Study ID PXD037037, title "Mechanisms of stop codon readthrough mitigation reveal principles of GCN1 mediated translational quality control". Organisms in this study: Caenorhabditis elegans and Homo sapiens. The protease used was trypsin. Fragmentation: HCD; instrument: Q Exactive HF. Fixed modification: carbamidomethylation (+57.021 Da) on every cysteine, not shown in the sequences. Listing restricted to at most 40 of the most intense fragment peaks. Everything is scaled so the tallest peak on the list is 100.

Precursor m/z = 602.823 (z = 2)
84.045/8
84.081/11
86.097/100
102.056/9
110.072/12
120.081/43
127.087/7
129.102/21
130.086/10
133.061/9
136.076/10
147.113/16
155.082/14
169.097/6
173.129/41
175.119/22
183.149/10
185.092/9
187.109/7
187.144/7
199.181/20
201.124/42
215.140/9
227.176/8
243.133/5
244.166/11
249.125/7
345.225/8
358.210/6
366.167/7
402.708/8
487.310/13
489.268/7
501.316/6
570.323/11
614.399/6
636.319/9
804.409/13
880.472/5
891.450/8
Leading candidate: SLLSPAMFNPK
Confidence in the match: very strong
Molecular formula: C55H89N13O15S | Monoisotopic mass: 1203.6322 Da | Intensity explained: 64% | Protein match: Female germline-specific tumor suppressor gld-1 (gld-1, Q17339) | Protein's organism: Caenorhabditis elegans | Neutral mass: 1203.631 Da | Residues whose order the peaks leave open: S1-L2, L3-S4, P5-A6, M7-F8
Fragment ions: 86.097 immonium L/I | 120.081 immonium F | 201.124 b2 | 173.129 a2 | 129.102 y1-H2O | 199.181 internal LL-CO | 147.113 y1 | 804.409 y7 | 84.081 immonium K-NH3 | 244.166 y2 | 130.086 y1-NH3 | 636.319 y5 | 185.092 internal SP | 227.176 internal LL | 402.708 y7^2+ | 169.097 internal PA | 358.210 y3